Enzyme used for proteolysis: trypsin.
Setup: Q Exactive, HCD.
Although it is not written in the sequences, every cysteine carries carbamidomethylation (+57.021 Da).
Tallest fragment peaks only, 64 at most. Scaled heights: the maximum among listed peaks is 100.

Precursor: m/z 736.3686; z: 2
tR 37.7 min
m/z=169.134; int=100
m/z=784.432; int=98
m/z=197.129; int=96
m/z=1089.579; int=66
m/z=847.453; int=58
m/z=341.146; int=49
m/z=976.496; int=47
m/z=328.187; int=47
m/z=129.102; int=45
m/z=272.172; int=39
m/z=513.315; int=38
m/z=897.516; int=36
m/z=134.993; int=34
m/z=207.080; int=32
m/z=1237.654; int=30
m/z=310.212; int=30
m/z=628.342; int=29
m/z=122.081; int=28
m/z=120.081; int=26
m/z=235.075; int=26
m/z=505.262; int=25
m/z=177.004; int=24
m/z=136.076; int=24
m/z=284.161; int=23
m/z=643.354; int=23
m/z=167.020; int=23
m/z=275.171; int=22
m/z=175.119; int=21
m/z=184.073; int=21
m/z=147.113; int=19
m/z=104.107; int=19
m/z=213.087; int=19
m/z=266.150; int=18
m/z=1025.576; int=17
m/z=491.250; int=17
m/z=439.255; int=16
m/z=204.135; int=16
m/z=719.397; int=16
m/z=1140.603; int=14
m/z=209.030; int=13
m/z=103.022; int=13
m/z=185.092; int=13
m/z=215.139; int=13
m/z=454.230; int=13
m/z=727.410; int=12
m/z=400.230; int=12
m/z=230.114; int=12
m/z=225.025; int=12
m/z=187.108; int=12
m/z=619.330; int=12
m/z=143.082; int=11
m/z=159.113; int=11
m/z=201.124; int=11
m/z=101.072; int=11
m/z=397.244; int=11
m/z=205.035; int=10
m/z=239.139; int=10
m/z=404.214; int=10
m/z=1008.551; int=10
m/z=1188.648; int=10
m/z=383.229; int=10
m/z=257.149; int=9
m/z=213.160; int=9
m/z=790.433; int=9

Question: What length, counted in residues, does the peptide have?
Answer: Its length is 13 residues.

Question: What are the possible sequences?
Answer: M(+15.99)SPDQLGVDLQPR
Probability correct: 99%

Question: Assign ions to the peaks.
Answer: 175.119 is y1, 272.172 is y2, 400.230 is y3, 513.315 is y4, 628.342 is y5, 727.410 is y6, 784.432 is y7, 897.516 is y8, 1025.576 is y9, 1140.603 is y10, 1237.654 is y11, 619.330 is y11^2, 235.075 is b2, 1008.551 is y9-NH3, 207.080 is a2, 328.187 is internal VDL, 341.146 is internal PDQ, 454.230 is internal PDQL, 101.072 is Imm-Q
Likely interfering peptide: VSPVLEGATITEAGK, charge 2, m/z 736.40; its peaks: 147.113 is y1, 187.108 is b2, 204.135 is y2, 275.171 is y3, 284.161 is b3, 383.229 is b4, 404.214 is y4, 505.262 is y5, 719.397 is y7, 790.433 is y8, 847.453 is y9, 976.496 is y10, 1089.579 is y11, 1188.648 is y12